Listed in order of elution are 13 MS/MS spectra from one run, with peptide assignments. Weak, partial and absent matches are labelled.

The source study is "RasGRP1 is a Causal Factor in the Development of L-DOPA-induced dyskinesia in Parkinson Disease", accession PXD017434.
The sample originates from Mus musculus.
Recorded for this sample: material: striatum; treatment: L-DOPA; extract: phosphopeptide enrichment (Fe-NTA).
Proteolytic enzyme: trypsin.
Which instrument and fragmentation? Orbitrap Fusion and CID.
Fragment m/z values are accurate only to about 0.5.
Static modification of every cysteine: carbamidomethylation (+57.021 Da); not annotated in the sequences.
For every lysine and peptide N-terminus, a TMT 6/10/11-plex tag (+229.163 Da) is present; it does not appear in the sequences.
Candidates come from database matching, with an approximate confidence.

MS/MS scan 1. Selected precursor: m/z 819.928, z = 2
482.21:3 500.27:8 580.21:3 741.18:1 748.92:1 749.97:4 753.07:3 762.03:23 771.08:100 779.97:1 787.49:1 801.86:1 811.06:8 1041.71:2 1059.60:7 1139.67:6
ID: RGSGKDS[+79.9663]HTR (0.25); alternatively RGS[+79.9663]GKDSHTR (0.25); alternatively RGSGKDSHT[+79.9663]R (0.15); alternatively other (0.35)
Positional isomers that this scan does not fully resolve.
Peak annotations (first sequence):
482.21 3 y4-98
500.27 8 unassigned
580.21 3 y4
741.18 1 unassigned
748.92 1 unassigned
749.97 4 unassigned
753.07 3 unassigned
762.03 23 unassigned
771.08 100 prec-98^2+
779.97 1 unassigned
787.49 1 unassigned
801.86 1 unassigned
811.06 8 prec-18^2+
1041.71 2 b6-18
1059.60 7 b6
1139.67 6 unassigned

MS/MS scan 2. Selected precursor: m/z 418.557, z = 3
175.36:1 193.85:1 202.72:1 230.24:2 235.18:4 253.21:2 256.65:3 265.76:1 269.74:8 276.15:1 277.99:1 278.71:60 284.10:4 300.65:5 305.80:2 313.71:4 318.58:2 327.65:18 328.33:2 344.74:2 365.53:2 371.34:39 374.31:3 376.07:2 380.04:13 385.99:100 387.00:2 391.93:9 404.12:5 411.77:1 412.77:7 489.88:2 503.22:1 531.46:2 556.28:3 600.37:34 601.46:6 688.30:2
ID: RTS[+79.9663]PVQTR (0.50); alternatively RT[+79.9663]SPVQTR (0.45)
Positional isomers that this scan does not fully resolve.
Protein match: FAS-associated factor 1 (Faf1, P54731)
Peak annotations (first sequence):
175.36 1 unassigned
193.85 1 unassigned
202.72 1 unassigned
230.24 2 unassigned
235.18 4 unassigned
253.21 2 unassigned
256.65 3 unassigned
265.76 1 unassigned
269.74 8 unassigned
276.15 1 unassigned
277.99 1 unassigned
278.71 60 b3-98^2+
284.10 4 unassigned
300.65 5 y5^2+
305.80 2 unassigned
313.71 4 unassigned
318.58 2 unassigned
327.65 18 b3^2+ or b4-98^2+
328.33 2 unassigned
344.74 2 unassigned
365.53 2 unassigned
371.34 39 unassigned
374.31 3 unassigned
376.07 2 unassigned
380.04 13 unassigned
385.99 100 prec-98^3+
387.00 2 unassigned
391.93 9 unassigned
404.12 5 y3
411.77 1 unassigned
412.77 7 prec-18^3+
489.88 2 b6^2+
503.22 1 unassigned
531.46 2 unassigned
556.28 3 b3-98
600.37 34 y5
601.46 6 y5 iso1
688.30 2 unassigned

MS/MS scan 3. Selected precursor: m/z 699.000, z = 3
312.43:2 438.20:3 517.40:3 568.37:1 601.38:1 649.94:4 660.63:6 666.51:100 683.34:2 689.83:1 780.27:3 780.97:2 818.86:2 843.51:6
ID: ETSKEPAEGGDGS[+79.9663]HR (0.90)
PTMs: phosphorylation on S13 | Protein match: Synaptic vesicle membrane protein VAT-1 homolog-like (Vat1l, Q80TB8)
Peak annotations:
312.43 2 unassigned
438.20 3 y4-98
517.40 3 b5^2+
568.37 1 unassigned
601.38 1 unassigned
649.94 4 unassigned
660.63 6 unassigned
666.51 100 prec-98^3+
683.34 2 unassigned
689.83 1 unassigned
780.27 3 b11^2+
780.97 2 unassigned
818.86 2 unassigned
843.51 6 b13-98^2+

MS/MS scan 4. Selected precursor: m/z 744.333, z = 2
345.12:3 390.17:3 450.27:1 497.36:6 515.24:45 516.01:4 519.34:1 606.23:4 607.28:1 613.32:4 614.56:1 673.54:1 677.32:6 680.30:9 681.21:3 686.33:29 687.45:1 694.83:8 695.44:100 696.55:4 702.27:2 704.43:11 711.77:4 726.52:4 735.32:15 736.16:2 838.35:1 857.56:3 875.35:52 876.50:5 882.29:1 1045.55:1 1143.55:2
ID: DST[+79.9663]PTASESQR (0.75); alternatively DS[+79.9663]TPTASESQR (0.20)
Positional isomers that this scan does not fully resolve.
Protein match: Protein bassoon (Bsn, O88737)
Peak annotations (first sequence):
345.12 3 b1
390.17 3 y3
450.27 1 unassigned
497.36 6 unassigned
515.24 45 b3-98
516.01 4 unassigned
519.34 1 unassigned
606.23 4 y5
607.28 1 y5 iso1
613.32 4 b3
614.56 1 unassigned
673.54 1 unassigned
677.32 6 y6
680.30 9 unassigned
681.21 3 unassigned
686.33 29 unassigned
687.45 1 unassigned
694.83 8 unassigned
695.44 100 prec-98^2+
696.55 4 unassigned
702.27 2 unassigned
704.43 11 unassigned
711.77 4 unassigned
726.52 4 unassigned
735.32 15 prec-18^2+
736.16 2 unassigned
838.35 1 unassigned
857.56 3 unassigned
875.35 52 y8
876.50 5 y8 iso1
882.29 1 unassigned
1045.55 1 y10-98
1143.55 2 unassigned

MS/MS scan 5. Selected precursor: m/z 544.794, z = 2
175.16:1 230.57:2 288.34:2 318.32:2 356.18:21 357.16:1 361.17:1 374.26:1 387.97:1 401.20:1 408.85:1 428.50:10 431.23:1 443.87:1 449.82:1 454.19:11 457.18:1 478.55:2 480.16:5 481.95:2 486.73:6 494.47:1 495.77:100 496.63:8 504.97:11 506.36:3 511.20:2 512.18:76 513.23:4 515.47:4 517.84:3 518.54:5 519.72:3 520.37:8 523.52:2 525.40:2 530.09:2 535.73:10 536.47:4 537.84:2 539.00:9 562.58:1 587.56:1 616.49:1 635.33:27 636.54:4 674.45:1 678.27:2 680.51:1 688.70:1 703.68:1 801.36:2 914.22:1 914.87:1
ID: GS[+79.9663]PHLLR (0.98)
PTMs: phosphorylation on S2 | Protein match: Transmembrane and coiled-coil domains protein 2 (Tmcc2, Q80W04)
Peak annotations:
175.16 1 unassigned
230.57 2 unassigned
288.34 2 unassigned
318.32 2 y5^2+
356.18 21 b2-98
357.16 1 b2-98 iso1
361.17 1 unassigned
374.26 1 unassigned
387.97 1 unassigned
401.20 1 unassigned
408.85 1 unassigned
428.50 10 unassigned
431.23 1 unassigned
443.87 1 unassigned
449.82 1 unassigned
454.19 11 b2
457.18 1 unassigned
478.55 2 unassigned
480.16 5 unassigned
481.95 2 unassigned
486.73 6 unassigned
494.47 1 unassigned
495.77 100 prec-98^2+
496.63 8 unassigned
504.97 11 unassigned
506.36 3 unassigned
511.20 2 unassigned
512.18 76 unassigned
513.23 4 unassigned
515.47 4 unassigned
517.84 3 unassigned
518.54 5 unassigned
519.72 3 unassigned
520.37 8 y4-18
523.52 2 unassigned
525.40 2 unassigned
530.09 2 unassigned
535.73 10 prec-18^2+
536.47 4 unassigned
537.84 2 unassigned
539.00 9 unassigned
562.58 1 unassigned
587.56 1 unassigned
616.49 1 unassigned
635.33 27 y5
636.54 4 unassigned
674.45 1 unassigned
678.27 2 unassigned
680.51 1 unassigned
688.70 1 unassigned
703.68 1 unassigned
801.36 2 unassigned
914.22 1 unassigned
914.87 1 unassigned

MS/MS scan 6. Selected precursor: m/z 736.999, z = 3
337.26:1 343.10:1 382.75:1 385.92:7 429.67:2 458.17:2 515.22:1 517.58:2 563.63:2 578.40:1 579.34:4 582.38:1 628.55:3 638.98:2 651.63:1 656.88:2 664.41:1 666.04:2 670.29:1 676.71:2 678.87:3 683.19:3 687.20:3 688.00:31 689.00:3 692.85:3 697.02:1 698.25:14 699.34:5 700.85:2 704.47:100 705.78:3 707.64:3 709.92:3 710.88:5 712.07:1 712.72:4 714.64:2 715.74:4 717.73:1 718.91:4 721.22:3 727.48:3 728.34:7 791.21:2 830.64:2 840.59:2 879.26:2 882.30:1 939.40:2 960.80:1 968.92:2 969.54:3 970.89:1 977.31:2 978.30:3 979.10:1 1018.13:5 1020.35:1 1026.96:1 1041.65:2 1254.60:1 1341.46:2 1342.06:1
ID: KNS[+79.9663]SGNENEEEYDR (0.90); alternatively KNSS[+79.9663]GNENEEEYDR (0.10)
Positional isomers that this scan does not fully resolve.
PTMs: phosphorylation on S3 | Protein match: Isoform 3 of Leucine-rich repeat and calponin homology domain-containing protein 2 (Lrch2, Q3UMG5-3)
Peak annotations (first sequence):
337.26 1 unassigned
343.10 1 unassigned
382.75 1 unassigned
385.92 7 b3-98^2+
429.67 2 unassigned
458.17 2 b5-98^2+
515.22 1 unassigned
517.58 2 unassigned
563.63 2 unassigned
578.40 1 unassigned
579.34 4 b7-98^2+
582.38 1 unassigned
628.55 3 b7^2+
638.98 2 unassigned
651.63 1 unassigned
656.88 2 unassigned
664.41 1 unassigned
666.04 2 unassigned
670.29 1 unassigned
676.71 2 unassigned
678.87 3 unassigned
683.19 3 unassigned
687.20 3 unassigned
688.00 31 unassigned
689.00 3 unassigned
692.85 3 unassigned
697.02 1 unassigned
698.25 14 unassigned
699.34 5 unassigned
700.85 2 unassigned
704.47 100 prec-98^3+
705.78 3 y12-98^2+
707.64 3 unassigned
709.92 3 unassigned
710.88 5 unassigned
712.07 1 unassigned
712.72 4 unassigned
714.64 2 unassigned
715.74 4 unassigned
717.73 1 unassigned
718.91 4 unassigned
721.22 3 unassigned
727.48 3 unassigned
728.34 7 unassigned
791.21 2 unassigned
830.64 2 unassigned
840.59 2 unassigned
879.26 2 unassigned
882.30 1 unassigned
939.40 2 unassigned
960.80 1 unassigned
968.92 2 unassigned
969.54 3 unassigned
970.89 1 unassigned
977.31 2 unassigned
978.30 3 unassigned
979.10 1 unassigned
1018.13 5 b13^2+
1020.35 1 unassigned
1026.96 1 unassigned
1041.65 2 unassigned
1254.60 1 unassigned
1341.46 2 unassigned
1342.06 1 unassigned

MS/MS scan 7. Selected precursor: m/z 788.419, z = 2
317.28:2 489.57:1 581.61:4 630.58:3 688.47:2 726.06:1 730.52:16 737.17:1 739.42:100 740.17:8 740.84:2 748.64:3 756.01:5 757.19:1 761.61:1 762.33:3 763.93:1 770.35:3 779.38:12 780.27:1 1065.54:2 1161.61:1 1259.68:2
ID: SPPGGT[+79.9663]HGSLK (0.50); alternatively SPPGGTHGS[+79.9663]LK (0.50)
Positional isomers that this scan does not fully resolve.
Protein match: Adhesion G protein-coupled receptor L1 (Adgrl1, Q80TR1)
Peak annotations (first sequence):
317.28 2 b1
489.57 1 unassigned
581.61 4 unassigned
630.58 3 y10^2+
688.47 2 unassigned
726.06 1 unassigned
730.52 16 unassigned
737.17 1 unassigned
739.42 100 prec-98^2+
740.17 8 unassigned
740.84 2 unassigned
748.64 3 unassigned
756.01 5 unassigned
757.19 1 unassigned
761.61 1 unassigned
762.33 3 unassigned
763.93 1 unassigned
770.35 3 unassigned
779.38 12 prec-18^2+
780.27 1 unassigned
1065.54 2 unassigned
1161.61 1 y10-98
1259.68 2 y10

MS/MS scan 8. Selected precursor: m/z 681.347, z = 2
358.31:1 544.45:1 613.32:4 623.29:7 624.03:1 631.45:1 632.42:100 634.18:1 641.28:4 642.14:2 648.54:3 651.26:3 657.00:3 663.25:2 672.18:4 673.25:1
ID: QWS[+79.9663]TSSK (0.65); alternatively QWSTS[+79.9663]SK (0.10); alternatively QWST[+79.9663]SSK (0.10); alternatively QWSTSS[+79.9663]K (0.05)
Positional isomers that this scan does not fully resolve.
Protein match: Membrane-associated phosphatidylinositol transfer protein 2 (Pitpnm2, Q6ZPQ6)
Peak annotations (first sequence):
358.31 1 unassigned
544.45 1 unassigned
613.32 4 b3-98
623.29 7 unassigned
624.03 1 unassigned
631.45 1 unassigned
632.42 100 prec-98^2+
634.18 1 unassigned
641.28 4 unassigned
642.14 2 unassigned
648.54 3 unassigned
651.26 3 y4
657.00 3 unassigned
663.25 2 unassigned
672.18 4 unassigned
673.25 1 unassigned

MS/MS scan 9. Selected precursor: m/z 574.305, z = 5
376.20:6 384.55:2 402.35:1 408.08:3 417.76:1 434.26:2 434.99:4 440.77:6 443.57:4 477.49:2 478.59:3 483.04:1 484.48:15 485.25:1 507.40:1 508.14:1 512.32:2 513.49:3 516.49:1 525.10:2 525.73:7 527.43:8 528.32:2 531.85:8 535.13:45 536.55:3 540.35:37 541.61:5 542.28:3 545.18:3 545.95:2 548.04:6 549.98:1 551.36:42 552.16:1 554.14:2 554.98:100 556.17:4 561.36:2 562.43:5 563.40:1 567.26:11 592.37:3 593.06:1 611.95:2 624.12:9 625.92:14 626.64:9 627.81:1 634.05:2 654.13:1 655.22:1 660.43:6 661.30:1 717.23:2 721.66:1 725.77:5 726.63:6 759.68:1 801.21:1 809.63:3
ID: AGTKS[+79.9663]PAVS[+79.9663]PSKTSEDTK (0.75); alternatively AGT[+79.9663]KSPAVS[+79.9663]PSKTSEDTK (0.10); alternatively other (0.15)
Positional isomers that this scan does not fully resolve.
Protein match: Beta-adducin (Add2, Q9QYB8)
Peak annotations (first sequence):
376.20 6 y1
384.55 2 unassigned
402.35 1 unassigned
408.08 3 unassigned
417.76 1 unassigned
434.26 2 unassigned
434.99 4 unassigned
440.77 6 unassigned
443.57 4 unassigned
477.49 2 unassigned
478.59 3 unassigned
483.04 1 unassigned
484.48 15 y9^3+
485.25 1 unassigned
507.40 1 unassigned
508.14 1 unassigned
512.32 2 unassigned
513.49 3 unassigned
516.49 1 unassigned
525.10 2 unassigned
525.73 7 unassigned
527.43 8 b7-98^2+
528.32 2 unassigned
531.85 8 unassigned
535.13 45 unassigned
536.55 3 unassigned
540.35 37 y10^3+ or y11-98^3+
541.61 5 unassigned
542.28 3 unassigned
545.18 3 unassigned
545.95 2 unassigned
548.04 6 unassigned
549.98 1 unassigned
551.36 42 unassigned
552.16 1 unassigned
554.14 2 unassigned
554.98 100 prec-98^5+
556.17 4 unassigned
561.36 2 unassigned
562.43 5 unassigned
563.40 1 unassigned
567.26 11 unassigned
592.37 3 y3
593.06 1 unassigned
611.95 2 unassigned
624.12 9 unassigned
625.92 14 b8^2+
626.64 9 unassigned
627.81 1 unassigned
634.05 2 unassigned
654.13 1 unassigned
655.22 1 unassigned
660.43 6 b9-98^2+
661.30 1 unassigned
717.23 2 unassigned
721.66 1 unassigned
725.77 5 unassigned
726.63 6 unassigned
759.68 1 unassigned
801.21 1 unassigned
809.63 3 unassigned

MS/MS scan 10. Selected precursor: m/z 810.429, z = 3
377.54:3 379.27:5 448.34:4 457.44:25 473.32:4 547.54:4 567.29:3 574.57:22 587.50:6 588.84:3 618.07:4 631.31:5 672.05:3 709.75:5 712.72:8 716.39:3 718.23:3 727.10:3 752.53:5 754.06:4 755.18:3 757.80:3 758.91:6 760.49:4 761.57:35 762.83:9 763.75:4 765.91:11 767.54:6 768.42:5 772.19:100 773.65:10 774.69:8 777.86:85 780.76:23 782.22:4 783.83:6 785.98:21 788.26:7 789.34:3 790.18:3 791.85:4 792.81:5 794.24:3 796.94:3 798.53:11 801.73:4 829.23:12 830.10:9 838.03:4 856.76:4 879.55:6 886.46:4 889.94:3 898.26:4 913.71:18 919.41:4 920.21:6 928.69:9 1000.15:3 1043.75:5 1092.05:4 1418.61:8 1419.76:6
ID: KLGSS[+79.9663]PTSSCNPTPTK (0.80); alternatively KLGS[+79.9663]SPTSSCNPTPTK (0.10)
Positional isomers that this scan does not fully resolve.
Protein match: Cytospin-B (Specc1, Q5SXY1)
Peak annotations (first sequence):
377.54 3 unassigned
379.27 5 unassigned
448.34 4 unassigned
457.44 25 b5-98^2+
473.32 4 unassigned
547.54 4 unassigned
567.29 3 y8^2+
574.57 22 y3
587.50 6 b1
588.84 3 unassigned
618.07 4 unassigned
631.31 5 unassigned
672.05 3 unassigned
709.75 5 unassigned
712.72 8 unassigned
716.39 3 unassigned
718.23 3 unassigned
727.10 3 unassigned
752.53 5 unassigned
754.06 4 unassigned
755.18 3 unassigned
757.80 3 unassigned
758.91 6 unassigned
760.49 4 unassigned
761.57 35 unassigned
762.83 9 unassigned
763.75 4 unassigned
765.91 11 unassigned
767.54 6 unassigned
768.42 5 unassigned
772.19 100 b10^2+ or y5
773.65 10 unassigned
774.69 8 unassigned
777.86 85 prec-98^3+
780.76 23 b11-98^2+
782.22 4 unassigned
783.83 6 unassigned
785.98 21 unassigned
788.26 7 unassigned
789.34 3 unassigned
790.18 3 unassigned
791.85 4 unassigned
792.81 5 unassigned
794.24 3 unassigned
796.94 3 unassigned
798.53 11 unassigned
801.73 4 unassigned
829.23 12 b12-98^2+ or b11^2+
830.10 9 unassigned
838.03 4 unassigned
856.76 4 unassigned
879.55 6 b13-98^2+
886.46 4 y6
889.94 3 unassigned
898.26 4 unassigned
913.71 18 b5-98 or y15-17^2+
919.41 4 unassigned
920.21 6 unassigned
928.69 9 b13^2+
1000.15 3 unassigned
1043.75 5 unassigned
1092.05 4 unassigned
1418.61 8 y11
1419.76 6 y11 iso1

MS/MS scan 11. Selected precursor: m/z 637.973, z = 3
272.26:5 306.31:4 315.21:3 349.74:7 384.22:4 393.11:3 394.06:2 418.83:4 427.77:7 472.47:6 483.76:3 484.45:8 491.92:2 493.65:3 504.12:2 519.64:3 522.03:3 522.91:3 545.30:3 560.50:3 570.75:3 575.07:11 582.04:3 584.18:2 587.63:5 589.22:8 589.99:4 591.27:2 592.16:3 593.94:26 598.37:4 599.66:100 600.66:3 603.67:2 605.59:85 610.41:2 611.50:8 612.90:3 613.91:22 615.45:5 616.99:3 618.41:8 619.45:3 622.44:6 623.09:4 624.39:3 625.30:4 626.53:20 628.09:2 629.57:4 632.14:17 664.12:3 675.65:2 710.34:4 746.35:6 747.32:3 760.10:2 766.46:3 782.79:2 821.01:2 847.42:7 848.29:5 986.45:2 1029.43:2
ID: LMHSSS[+79.9663]LTNSCIPR (0.45); alternatively LMHSS[+79.9663]SLTNSCIPR (0.45); alternatively LMHS[+79.9663]SSLTNSCIPR (0.05)
Positional isomers that this scan does not fully resolve.
Protein match: 3',5'-cyclic-AMP phosphodiesterase 4D (Pde4d, Q01063)
Peak annotations (first sequence):
272.26 5 y2
306.31 4 unassigned
315.21 3 unassigned
349.74 7 unassigned
384.22 4 unassigned
393.11 3 unassigned
394.06 2 unassigned
418.83 4 unassigned
427.77 7 b6-98^2+
472.47 6 unassigned
483.76 3 unassigned
484.45 8 b7-98^2+
491.92 2 unassigned
493.65 3 unassigned
504.12 2 unassigned
519.64 3 unassigned
522.03 3 unassigned
522.91 3 unassigned
545.30 3 y4
560.50 3 unassigned
570.75 3 unassigned
575.07 11 b8-18^2+
582.04 3 unassigned
584.18 2 unassigned
587.63 5 unassigned
589.22 8 unassigned
589.99 4 unassigned
591.27 2 unassigned
592.16 3 unassigned
593.94 26 unassigned
598.37 4 unassigned
599.66 100 unassigned
600.66 3 unassigned
603.67 2 unassigned
605.59 85 prec-98^3+
610.41 2 unassigned
611.50 8 b3
612.90 3 unassigned
613.91 22 unassigned
615.45 5 unassigned
616.99 3 unassigned
618.41 8 unassigned
619.45 3 unassigned
622.44 6 unassigned
623.09 4 unassigned
624.39 3 unassigned
625.30 4 unassigned
626.53 20 unassigned
628.09 2 unassigned
629.57 4 unassigned
632.14 17 unassigned
664.12 3 unassigned
675.65 2 unassigned
710.34 4 unassigned
746.35 6 y6
747.32 3 y6 iso1
760.10 2 unassigned
766.46 3 unassigned
782.79 2 unassigned
821.01 2 unassigned
847.42 7 y7
848.29 5 y7 iso1
986.45 2 unassigned
1029.43 2 unassigned

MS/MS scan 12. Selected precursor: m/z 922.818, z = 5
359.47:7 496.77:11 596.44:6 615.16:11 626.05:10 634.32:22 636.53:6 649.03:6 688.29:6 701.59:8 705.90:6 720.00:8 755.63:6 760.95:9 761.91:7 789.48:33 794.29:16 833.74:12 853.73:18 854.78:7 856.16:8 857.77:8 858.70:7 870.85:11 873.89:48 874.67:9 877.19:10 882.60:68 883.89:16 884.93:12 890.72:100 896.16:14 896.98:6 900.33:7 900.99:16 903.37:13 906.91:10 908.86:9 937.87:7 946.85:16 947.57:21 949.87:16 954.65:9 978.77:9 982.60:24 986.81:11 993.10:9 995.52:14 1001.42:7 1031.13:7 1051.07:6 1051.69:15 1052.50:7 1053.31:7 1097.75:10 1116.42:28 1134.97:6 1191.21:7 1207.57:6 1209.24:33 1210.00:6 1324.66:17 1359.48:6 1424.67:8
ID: EGS[+79.9663]SEKDEGEQEEEEGETEAEGEGEEAEAKEEK (0.55); alternatively EGSS[+79.9663]EKDEGEQEEEEGETEAEGEGEEAEAKEEK (0.45)
Positional isomers that this scan does not fully resolve.
Protein match: Neurofilament medium polypeptide (Nefm, P08553)
Peak annotations (first sequence):
359.47 7 unassigned
496.77 11 unassigned
596.44 6 y6^2+
615.16 11 unassigned
626.05 10 unassigned
634.32 22 y3
636.53 6 b7^2+
649.03 6 unassigned
688.29 6 unassigned
701.59 8 unassigned
705.90 6 unassigned
720.00 8 unassigned
755.63 6 unassigned
760.95 9 y9^2+
761.91 7 unassigned
789.48 33 y10^2+
794.29 16 y18^3+ or b10^2+
833.74 12 unassigned
853.73 18 unassigned
854.78 7 unassigned
856.16 8 unassigned
857.77 8 b11^2+
858.70 7 unassigned
870.85 11 unassigned
873.89 48 b12-98^2+
874.67 9 unassigned
877.19 10 unassigned
882.60 68 y12^2+
883.89 16 unassigned
884.93 12 unassigned
890.72 100 unassigned
896.16 14 unassigned
896.98 6 unassigned
900.33 7 unassigned
900.99 16 unassigned
903.37 13 prec-98^5+
906.91 10 unassigned
908.86 9 unassigned
937.87 7 b13-98^2+
946.85 16 unassigned
947.57 21 unassigned
949.87 16 unassigned
954.65 9 unassigned
978.77 9 unassigned
982.60 24 y14^2+
986.81 11 b13^2+
993.10 9 unassigned
995.52 14 unassigned
1001.42 7 unassigned
1031.13 7 unassigned
1051.07 6 unassigned
1051.69 15 b14^2+
1052.50 7 unassigned
1053.31 7 unassigned
1097.75 10 y16^2+
1116.42 28 b15^2+
1134.97 6 unassigned
1191.21 7 unassigned
1207.57 6 unassigned
1209.24 33 b17^2+
1210.00 6 unassigned
1324.66 17 unassigned
1359.48 6 unassigned
1424.67 8 unassigned

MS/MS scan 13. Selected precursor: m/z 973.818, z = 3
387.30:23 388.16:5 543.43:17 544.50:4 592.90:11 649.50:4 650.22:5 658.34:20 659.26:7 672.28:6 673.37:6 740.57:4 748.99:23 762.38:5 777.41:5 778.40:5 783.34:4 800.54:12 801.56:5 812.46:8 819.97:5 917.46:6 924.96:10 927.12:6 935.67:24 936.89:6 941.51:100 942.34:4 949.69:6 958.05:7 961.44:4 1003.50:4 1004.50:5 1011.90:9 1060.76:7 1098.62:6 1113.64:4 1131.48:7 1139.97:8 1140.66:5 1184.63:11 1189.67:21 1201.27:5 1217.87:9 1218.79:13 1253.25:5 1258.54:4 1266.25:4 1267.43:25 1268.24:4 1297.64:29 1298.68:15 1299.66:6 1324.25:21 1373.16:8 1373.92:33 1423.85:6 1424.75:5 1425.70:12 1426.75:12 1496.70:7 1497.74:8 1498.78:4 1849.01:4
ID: AQTQPDDQAIQAGST[+79.9663]QGLQEGVLVR (0.55); alternatively AQTQPDDQAIQAGS[+79.9663]TQGLQEGVLVR (0.45)
Positional isomers that this scan does not fully resolve.
Protein match: A-kinase anchor protein 5 (Akap5, D3YVF0)
Peak annotations (first sequence):
387.30 23 y3
388.16 5 y3 iso1
543.43 17 y5
544.50 4 y5 iso1
592.90 11 b9^2+
649.50 4 unassigned
650.22 5 unassigned
658.34 20 b4
659.26 7 b4 iso1
672.28 6 y6
673.37 6 unassigned
740.57 4 unassigned
748.99 23 b12^2+
762.38 5 unassigned
777.41 5 b13^2+
778.40 5 unassigned
783.34 4 unassigned
800.54 12 y7
801.56 5 y7 iso1
812.46 8 unassigned
819.97 5 unassigned
917.46 6 unassigned
924.96 10 unassigned
927.12 6 unassigned
935.67 24 unassigned
936.89 6 unassigned
941.51 100 prec-98^3+
942.34 4 unassigned
949.69 6 unassigned
958.05 7 unassigned
961.44 4 unassigned
1003.50 4 unassigned
1004.50 5 unassigned
1011.90 9 b18-98^2+
1060.76 7 b18^2+
1098.62 6 y10
1113.64 4 b8
1131.48 7 y21^2+
1139.97 8 unassigned
1140.66 5 unassigned
1184.63 11 b9
1189.67 21 unassigned
1201.27 5 unassigned
1217.87 9 b21^2+
1218.79 13 unassigned
1253.25 5 unassigned
1258.54 4 unassigned
1266.25 4 unassigned
1267.43 25 b22^2+
1268.24 4 unassigned
1297.64 29 b10
1298.68 15 b10 iso1
1299.66 6 unassigned
1324.25 21 unassigned
1373.16 8 b24^2+
1373.92 33 unassigned
1423.85 6 y13
1424.75 5 y13 iso1
1425.70 12 b11
1426.75 12 b11 iso1
1496.70 7 b12
1497.74 8 b12 iso1
1498.78 4 unassigned
1849.01 4 unassigned